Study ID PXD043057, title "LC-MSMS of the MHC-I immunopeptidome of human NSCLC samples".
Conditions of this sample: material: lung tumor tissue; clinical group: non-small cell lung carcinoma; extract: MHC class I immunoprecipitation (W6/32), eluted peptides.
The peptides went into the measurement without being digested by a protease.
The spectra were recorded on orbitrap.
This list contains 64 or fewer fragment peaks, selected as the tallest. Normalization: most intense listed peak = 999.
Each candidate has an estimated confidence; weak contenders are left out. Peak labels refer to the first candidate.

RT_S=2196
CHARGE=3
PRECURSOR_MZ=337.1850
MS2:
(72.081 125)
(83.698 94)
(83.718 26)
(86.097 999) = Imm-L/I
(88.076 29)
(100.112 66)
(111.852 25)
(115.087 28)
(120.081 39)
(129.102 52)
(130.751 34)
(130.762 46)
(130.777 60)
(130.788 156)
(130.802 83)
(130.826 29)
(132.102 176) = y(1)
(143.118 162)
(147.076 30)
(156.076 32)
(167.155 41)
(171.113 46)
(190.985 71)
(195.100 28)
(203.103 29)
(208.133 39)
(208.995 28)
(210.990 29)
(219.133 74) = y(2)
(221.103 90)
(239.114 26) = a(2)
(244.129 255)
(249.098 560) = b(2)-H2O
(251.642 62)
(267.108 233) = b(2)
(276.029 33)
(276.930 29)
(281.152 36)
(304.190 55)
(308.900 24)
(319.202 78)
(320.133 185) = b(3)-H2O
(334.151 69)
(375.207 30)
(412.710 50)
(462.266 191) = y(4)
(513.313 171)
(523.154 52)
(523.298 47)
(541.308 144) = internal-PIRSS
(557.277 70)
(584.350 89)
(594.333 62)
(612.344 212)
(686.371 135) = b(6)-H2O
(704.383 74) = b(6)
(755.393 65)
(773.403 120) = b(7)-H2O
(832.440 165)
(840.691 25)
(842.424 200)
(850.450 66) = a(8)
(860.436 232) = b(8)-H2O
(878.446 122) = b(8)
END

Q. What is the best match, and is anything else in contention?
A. EHAPIRSSL (99%)

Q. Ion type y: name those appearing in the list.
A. y1, y2 and y4.

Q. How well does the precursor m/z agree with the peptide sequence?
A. The m/z calculates to 337.1857, so the error is -2.0 ppm.

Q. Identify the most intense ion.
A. The ion Imm-L/I gives the peak at m/z 86.097; it corresponds to the immonium ion of leucine or isoleucine.

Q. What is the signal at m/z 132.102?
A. The peak at m/z 132.102 belongs to y(1), i.e. the last residue (L), charge 1+.